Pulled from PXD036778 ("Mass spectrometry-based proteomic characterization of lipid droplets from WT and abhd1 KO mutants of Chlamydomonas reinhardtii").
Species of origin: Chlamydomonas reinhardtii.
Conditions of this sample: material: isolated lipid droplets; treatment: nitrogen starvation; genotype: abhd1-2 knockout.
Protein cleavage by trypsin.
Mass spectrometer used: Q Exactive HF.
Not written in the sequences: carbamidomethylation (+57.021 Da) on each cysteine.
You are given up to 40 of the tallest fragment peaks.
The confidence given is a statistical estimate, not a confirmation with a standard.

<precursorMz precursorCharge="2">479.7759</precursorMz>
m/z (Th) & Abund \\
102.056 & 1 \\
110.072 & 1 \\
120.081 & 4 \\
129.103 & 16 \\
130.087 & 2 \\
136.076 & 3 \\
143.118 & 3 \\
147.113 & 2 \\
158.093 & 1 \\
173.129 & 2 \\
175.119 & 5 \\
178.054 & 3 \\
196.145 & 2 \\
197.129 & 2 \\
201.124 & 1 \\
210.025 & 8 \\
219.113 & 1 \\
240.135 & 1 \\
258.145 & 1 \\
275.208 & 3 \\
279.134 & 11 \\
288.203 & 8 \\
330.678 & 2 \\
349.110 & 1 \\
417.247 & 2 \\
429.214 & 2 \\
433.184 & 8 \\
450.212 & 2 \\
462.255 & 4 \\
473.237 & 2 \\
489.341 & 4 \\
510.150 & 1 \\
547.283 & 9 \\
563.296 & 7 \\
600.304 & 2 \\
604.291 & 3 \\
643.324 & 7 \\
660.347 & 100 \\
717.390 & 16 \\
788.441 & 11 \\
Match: GIKPLW[Dioxidation]GR
Probability: 90%
Calculated mass: 957.5396 Da
Intensity explained: 56%
Bonds covered: 5 of 7
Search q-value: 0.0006
Precursor neutral mass: 957.537 Da
Order not fixed by the main ion series: G1-I2, W6-G7
Interpreted peaks: 660.35: y5+, 788.44: y6+, 433.18: y3-NH3+, 643.32: y5-NH3+, 563.30: y4+, 175.12: y1+, 143.12: a2+, 429.21: int. PLW[Dioxidation], 330.68: y5++, 450.21: y3+, 158.09: y1-NH3+